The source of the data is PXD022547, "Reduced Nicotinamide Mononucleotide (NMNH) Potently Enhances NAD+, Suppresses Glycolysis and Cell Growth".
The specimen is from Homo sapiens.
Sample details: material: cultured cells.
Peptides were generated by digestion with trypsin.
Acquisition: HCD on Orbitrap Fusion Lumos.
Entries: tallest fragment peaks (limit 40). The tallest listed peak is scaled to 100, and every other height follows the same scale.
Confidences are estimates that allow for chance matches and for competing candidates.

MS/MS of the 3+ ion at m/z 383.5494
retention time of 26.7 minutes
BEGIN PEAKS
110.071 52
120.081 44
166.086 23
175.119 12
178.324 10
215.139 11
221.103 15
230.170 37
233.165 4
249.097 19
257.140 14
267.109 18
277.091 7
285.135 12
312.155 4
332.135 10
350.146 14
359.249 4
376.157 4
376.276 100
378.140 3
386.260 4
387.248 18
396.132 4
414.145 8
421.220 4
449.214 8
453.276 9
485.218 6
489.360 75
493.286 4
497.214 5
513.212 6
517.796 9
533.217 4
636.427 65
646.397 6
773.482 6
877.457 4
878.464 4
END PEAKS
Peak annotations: 376.276 -> y_1 +K[+229.1629], 489.360 -> y_2 +I, 636.427 -> y_3 +F, 773.482 -> y_4 +H, 387.248 -> y_4^2, 376.157 -> b_3 +VM[+15.9949]E, 513.212 -> b_4 +H, 359.249 -> y_1-NH3, 312.155 -> b_3-CH4SO, 449.214 -> b_4-CH4SO, 485.218 -> a_4, 249.097 -> EH-H2O internal, 257.140 -> HF-CO internal, 267.109 -> EH internal, 285.135 -> HF internal, 396.132 -> M[+15.9949]EH-H2O internal, 414.145 -> M[+15.9949]EH internal, 110.071 -> immonium H, 120.081 -> immonium F, 230.170 -> whole tag
Proposed peptide: VM[+15.9949]EHFIK[+229.1629], probable, 95%
PTMs: oxidation on M2 and a TMT 6/10/11-plex tag on K7
Chemical formula: C50[13C]4H86N11[15N]O13S
Explained intensity: 76%
Cleavages seen: 4 of 6
Protein's organism: Homo sapiens
Precursor neutral mass: 1147.626 Da
Order not shown by the fragments: V1-E3